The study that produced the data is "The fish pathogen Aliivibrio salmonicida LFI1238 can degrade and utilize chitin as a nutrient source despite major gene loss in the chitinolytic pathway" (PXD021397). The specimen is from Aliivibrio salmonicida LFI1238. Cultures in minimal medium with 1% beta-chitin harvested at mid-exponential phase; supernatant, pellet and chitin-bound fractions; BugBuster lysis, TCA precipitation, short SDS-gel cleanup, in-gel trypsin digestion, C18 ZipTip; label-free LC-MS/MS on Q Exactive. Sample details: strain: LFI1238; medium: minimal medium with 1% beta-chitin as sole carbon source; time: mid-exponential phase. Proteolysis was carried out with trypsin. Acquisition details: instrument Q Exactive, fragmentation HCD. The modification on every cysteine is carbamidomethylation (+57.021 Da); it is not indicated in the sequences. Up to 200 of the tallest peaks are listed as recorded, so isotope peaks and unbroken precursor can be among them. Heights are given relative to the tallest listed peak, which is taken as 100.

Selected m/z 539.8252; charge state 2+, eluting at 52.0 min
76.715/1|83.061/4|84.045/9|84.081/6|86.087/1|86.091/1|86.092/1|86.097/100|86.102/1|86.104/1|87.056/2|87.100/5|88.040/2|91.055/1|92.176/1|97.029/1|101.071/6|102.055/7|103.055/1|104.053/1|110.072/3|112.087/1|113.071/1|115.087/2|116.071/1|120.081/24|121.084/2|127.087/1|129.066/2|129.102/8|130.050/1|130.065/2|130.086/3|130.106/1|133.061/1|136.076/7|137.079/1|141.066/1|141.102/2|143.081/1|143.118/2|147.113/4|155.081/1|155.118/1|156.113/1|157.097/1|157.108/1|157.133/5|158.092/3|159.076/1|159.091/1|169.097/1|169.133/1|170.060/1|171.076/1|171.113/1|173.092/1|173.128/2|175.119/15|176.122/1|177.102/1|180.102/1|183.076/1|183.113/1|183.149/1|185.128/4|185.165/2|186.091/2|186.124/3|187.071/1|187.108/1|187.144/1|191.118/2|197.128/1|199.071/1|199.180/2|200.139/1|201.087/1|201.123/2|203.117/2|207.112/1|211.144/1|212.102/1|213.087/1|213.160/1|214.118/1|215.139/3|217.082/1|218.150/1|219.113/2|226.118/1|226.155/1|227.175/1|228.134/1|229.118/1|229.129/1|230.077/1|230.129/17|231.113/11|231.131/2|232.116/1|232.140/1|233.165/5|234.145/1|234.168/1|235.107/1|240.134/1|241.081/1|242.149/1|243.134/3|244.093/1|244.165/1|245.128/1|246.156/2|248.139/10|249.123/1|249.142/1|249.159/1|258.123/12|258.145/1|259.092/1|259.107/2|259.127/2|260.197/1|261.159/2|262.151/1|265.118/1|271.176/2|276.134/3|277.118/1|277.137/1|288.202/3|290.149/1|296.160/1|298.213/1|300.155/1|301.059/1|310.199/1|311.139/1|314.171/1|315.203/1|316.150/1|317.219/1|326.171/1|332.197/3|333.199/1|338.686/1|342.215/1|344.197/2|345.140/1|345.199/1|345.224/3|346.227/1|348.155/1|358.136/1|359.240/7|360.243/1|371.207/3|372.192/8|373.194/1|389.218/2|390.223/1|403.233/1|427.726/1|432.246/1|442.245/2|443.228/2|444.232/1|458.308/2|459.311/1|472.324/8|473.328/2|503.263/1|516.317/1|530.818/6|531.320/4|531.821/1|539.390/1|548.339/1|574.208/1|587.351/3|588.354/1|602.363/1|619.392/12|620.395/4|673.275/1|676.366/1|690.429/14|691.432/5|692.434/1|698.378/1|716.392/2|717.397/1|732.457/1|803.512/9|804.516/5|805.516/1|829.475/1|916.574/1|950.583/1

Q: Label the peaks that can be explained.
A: 84.045 is immonium Q-NH3 | 86.097 is immonium L/I | 101.071 is a1 | 112.087 is immonium R-NH3 | 120.081 is immonium F | 121.084 is immonium F isotope | 157.108 is y1-H2O | 157.133 is int. LA-CO | 158.092 is y1-NH3 | 175.119 is y1 | 176.122 is y1 isotope | 185.128 is int. LA | 191.118 is int. AF-CO | 219.113 is int. AF | 233.165 is int. FL-CO | 234.168 is int. FL-CO isotope | 248.139 is a2 | 249.142 is a2 isotope | 258.123 is b2-H2O | 259.107 is b2-NH3 | 261.159 is int. FL | 271.176 is y2-NH3 | 276.134 is b2 | 277.137 is b2 isotope | 288.202 is y2 | 298.213 is int. LAL | 310.199 is y5++ | 332.197 is int. FLA | 333.199 is int. FLA isotope | 342.215 is y3-NH3 | 359.240 is y3 | 360.243 is y3 isotope | 371.207 is b3-H2O | 372.192 is b3-NH3 | 373.194 is b3-NH3 isotope | 389.218 is b3 | 390.223 is b3 isotope | 403.233 is int. AFLA | 442.245 is b4-H2O | 443.228 is b4-NH3 | 444.232 is b4-NH3 isotope | 472.324 is y4 | 473.328 is y4 isotope | 530.818 is precursor-H2O++ | 531.320 is precursor-H2O++ isotope | 531.821 is precursor-H2O++ 2nd isotope | 602.363 is y5-NH3 | 619.392 is y5 | 620.395 is y5 isotope | 690.429 is y6 | 691.432 is y6 isotope | 692.434 is y6 2nd isotope | 803.512 is y7 | 804.516 is y7 isotope | 805.516 is y7 2nd isotope | 950.583 is y8

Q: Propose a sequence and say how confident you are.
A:
1) QFLAFLALR (99%)
Probable second peptide in the scan: NDQTDVLLEEIVAR, charge 3, m/z 538.95; its peaks: 230.077 is b2 | 246.156 is y2 | 345.224 is y3 | 358.136 is b3 | 458.308 is y4 | 574.208 is b5 | 587.351 is y5 | 673.275 is b6 | 716.392 is y6 | 829.475 is y7